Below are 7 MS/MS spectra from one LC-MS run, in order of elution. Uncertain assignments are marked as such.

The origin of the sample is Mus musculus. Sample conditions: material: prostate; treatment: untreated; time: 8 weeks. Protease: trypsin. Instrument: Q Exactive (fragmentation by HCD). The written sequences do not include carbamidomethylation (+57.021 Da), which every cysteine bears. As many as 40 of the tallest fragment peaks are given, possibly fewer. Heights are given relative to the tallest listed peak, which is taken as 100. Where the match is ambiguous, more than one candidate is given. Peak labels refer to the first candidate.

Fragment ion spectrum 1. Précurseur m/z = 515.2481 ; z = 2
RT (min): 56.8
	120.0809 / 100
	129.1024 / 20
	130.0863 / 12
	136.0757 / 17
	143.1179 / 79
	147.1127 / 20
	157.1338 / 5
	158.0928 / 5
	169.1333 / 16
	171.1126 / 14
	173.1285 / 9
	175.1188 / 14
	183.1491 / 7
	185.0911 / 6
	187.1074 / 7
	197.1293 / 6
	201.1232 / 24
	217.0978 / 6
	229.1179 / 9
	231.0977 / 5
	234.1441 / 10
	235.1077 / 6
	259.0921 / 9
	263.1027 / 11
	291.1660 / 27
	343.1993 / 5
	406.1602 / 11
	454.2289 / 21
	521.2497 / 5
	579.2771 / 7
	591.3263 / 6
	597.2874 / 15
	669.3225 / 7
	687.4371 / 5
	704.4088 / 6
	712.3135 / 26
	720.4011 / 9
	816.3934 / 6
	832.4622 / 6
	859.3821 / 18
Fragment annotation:
mz,ion
120.0809,imm. F
129.1024,y1-H2O
130.0863,y1-NH3
136.0757,imm. Y
143.1179,a2
147.1127,y1
171.1126,b2
231.0977,int(DE[+14.0157]-CO)
234.1441,y2
235.1077,int(FD-CO)
259.0921,int(DE[+14.0157])
263.1027,int(FD)
291.1660,y3
406.1602,int(FDE[+14.0157])
454.2289,y4
579.2771,y5-H2O
597.2874,y5
712.3135,y6
859.3821,y7
Suggested sequence: GLFDE[+14.0157]YGSK
Certainty: 0.90
Elemental formula: C47H68N10O16 | Share of listed intensity explained: 72% | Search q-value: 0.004 | Order not shown by the fragments: G1-L2

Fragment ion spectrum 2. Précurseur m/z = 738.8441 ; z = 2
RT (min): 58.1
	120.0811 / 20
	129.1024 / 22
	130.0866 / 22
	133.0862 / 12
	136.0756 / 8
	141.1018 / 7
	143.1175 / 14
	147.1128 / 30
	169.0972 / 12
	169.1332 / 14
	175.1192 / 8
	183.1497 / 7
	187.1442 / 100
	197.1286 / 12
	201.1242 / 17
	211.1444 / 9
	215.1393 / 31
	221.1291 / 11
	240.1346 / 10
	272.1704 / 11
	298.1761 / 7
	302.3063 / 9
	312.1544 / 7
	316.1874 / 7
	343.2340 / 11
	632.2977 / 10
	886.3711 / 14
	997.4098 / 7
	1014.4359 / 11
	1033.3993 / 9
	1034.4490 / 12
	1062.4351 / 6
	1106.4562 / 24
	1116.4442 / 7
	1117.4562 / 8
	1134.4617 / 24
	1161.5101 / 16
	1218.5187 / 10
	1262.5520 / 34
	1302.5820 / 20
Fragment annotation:
mz,ion
120.0811,imm. F
129.1024,y1-H2O
130.0866,y1-NH3
147.1128,y1
187.1442,a2
197.1286,b2-H2O
215.1393,b2
298.1761,b3-H2O
316.1874,b3
343.2340,y3
886.3711,y7
997.4098,y8-NH3
1014.4359,y8
1033.3993,b8
1106.4562,a9
1116.4442,b9-H2O
1117.4562,b9-H2O iso1
1134.4617,b9
1161.5101,y9
1262.5520,y10
Suggested sequence: TITFQMECTPVK, carrying a sodium ion in place of a proton (+21.982 Da) at an undetermined site
Certainty: 0.90

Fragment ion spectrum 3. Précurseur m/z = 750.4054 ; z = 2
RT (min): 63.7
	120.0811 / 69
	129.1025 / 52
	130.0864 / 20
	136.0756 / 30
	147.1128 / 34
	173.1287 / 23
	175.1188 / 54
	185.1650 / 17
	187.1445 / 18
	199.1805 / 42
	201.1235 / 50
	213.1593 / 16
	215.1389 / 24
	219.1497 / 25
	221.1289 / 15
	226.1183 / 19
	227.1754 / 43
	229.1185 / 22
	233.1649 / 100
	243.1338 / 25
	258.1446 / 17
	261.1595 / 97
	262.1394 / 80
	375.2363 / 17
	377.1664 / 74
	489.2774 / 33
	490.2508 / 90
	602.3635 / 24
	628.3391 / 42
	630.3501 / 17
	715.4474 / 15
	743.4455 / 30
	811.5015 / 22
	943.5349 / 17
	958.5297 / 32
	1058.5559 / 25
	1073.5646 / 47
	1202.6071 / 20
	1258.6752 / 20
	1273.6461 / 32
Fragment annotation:
mz,ion
175.1188,y1
199.1805,a2
227.1754,b2
489.2774,y4
602.3635,y5
715.4474,y6
958.5297,y8
1073.5646,y9
1202.6071,y10
1273.6461,y11
Suggested sequence: LLAEN[+0.9840]NEIISNIR
Certainty: 0.98
Elemental formula: C64H110N18O23 | Share of listed intensity explained: 24% | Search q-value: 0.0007 | Order not shown by the fragments: N6-E7, S10-I12

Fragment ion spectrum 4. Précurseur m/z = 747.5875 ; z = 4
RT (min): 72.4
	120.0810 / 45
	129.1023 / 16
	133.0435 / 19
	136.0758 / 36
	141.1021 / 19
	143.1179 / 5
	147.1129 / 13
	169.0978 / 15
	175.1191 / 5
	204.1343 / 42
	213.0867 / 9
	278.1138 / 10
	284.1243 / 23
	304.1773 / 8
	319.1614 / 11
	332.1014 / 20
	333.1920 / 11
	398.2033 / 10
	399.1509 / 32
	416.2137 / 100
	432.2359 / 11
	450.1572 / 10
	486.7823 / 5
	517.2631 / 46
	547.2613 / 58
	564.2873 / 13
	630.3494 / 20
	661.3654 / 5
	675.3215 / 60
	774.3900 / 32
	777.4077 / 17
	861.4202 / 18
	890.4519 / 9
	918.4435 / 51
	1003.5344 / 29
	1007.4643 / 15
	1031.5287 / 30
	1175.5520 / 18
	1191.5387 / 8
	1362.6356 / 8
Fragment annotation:
mz,ion
120.0810,imm. F
129.1023,y1-H2O
133.0435,imm. C(cam)
136.0758,imm. Y
141.1021,int(PA-CO)
147.1129,y1
169.0978,int(PA)
204.1343,y2
213.0867,int(DP)
278.1138,int(NY)
284.1243,int(DPA)
304.1773,b2
319.1614,y3
332.1014,int(CGN)
398.2033,y4-H2O
399.1509,int(DPAD)
416.2137,y4
432.2359,b3
517.2631,y5
547.2613,b4
630.3494,y6
675.3215,b5
774.3900,b6
777.4077,y7
861.4202,b7
890.4519,a8
918.4435,b8
1003.5344,a9
1007.4643,y9
1031.5287,b9
1175.5520,y11
1362.6356,b12
Suggested sequence: RFQDQVSGLCGNYNGDPADDFLTPDGK selected as M+1
Certainty: 0.85
Next best: RFQDQVSGLCGNYN[+0.9840]GDPADDFLTPDGK, 0.10
Elemental formula: C127H188N36O46S | Share of listed intensity explained: 93% | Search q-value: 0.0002 | Order not shown by the fragments: R1-F2, C10-N12, Y13-D16, P17-A18

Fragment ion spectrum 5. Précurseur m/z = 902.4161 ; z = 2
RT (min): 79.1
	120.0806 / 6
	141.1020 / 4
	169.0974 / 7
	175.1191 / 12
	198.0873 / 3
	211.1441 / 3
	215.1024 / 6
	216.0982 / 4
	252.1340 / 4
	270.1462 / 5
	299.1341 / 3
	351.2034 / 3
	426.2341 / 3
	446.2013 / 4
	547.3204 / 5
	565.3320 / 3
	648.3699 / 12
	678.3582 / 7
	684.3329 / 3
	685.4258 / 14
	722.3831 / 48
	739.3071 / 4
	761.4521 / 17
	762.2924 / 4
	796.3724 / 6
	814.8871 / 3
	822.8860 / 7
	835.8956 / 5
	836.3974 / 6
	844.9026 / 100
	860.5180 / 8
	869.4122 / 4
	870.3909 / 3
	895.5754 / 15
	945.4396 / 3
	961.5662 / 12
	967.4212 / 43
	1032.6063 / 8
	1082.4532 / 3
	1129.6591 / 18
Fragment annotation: -
Suggested sequence: none found

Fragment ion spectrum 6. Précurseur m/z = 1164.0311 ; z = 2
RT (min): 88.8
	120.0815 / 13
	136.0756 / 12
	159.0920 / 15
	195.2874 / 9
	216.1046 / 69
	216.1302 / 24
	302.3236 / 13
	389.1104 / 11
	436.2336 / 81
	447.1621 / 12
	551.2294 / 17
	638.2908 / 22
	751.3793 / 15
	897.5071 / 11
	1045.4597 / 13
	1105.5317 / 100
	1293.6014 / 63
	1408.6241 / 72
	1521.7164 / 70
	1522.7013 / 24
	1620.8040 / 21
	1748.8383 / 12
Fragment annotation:
mz,ion
120.0815,imm. F
136.0756,imm. Y
159.0920,imm. W
436.2336,y4
638.2908,y6
751.3793,y7
1045.4597,y19-NH3++
1105.5317,y10
1293.6014,y12
1408.6241,y13
1521.7164,y14
1620.8040,y15
1748.8383,y16
Suggested sequence: GYDGWQVLDSTPQEISDGGFR
Certainty: 0.90
Elemental formula: C102H147N27O36 | Share of listed intensity explained: 73% | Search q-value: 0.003 | Order not shown by the fragments: G1-W5, S10-T11, P12-E14, S16-D17, G18-R21

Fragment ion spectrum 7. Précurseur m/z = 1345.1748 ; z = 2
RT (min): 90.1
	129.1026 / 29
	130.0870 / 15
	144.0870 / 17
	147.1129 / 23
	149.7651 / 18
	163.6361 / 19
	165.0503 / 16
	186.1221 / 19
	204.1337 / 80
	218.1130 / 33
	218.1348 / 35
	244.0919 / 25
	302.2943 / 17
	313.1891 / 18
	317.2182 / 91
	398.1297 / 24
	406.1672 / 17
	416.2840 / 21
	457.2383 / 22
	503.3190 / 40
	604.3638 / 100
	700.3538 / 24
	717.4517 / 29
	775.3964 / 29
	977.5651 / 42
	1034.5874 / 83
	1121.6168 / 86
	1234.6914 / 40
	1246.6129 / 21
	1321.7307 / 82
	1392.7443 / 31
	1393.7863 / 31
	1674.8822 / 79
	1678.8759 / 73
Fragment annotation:
mz,ion
129.1026,y1-H2O
130.0870,y1-NH3
147.1129,y1
186.1221,y2-H2O
204.1337,y2
244.0919,int(QD)
313.1891,b3
317.2182,y3
416.2840,y4
503.3190,y5
604.3638,y6
717.4517,y7
977.5651,y9
1034.5874,y10
1121.6168,y11
1234.6914,y12
1321.7307,y13
1678.8759,y17
Suggested sequence: LAQDGGGFTYGTQASLSGPYLTSVLGK selected as M+1
Certainty: 0.95
Elemental formula: C120H186N30O40 | Share of listed intensity explained: 67% | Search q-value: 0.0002 | Order not shown by the fragments: L1-Q3, D4-Y10, G11-A14, P19-Y20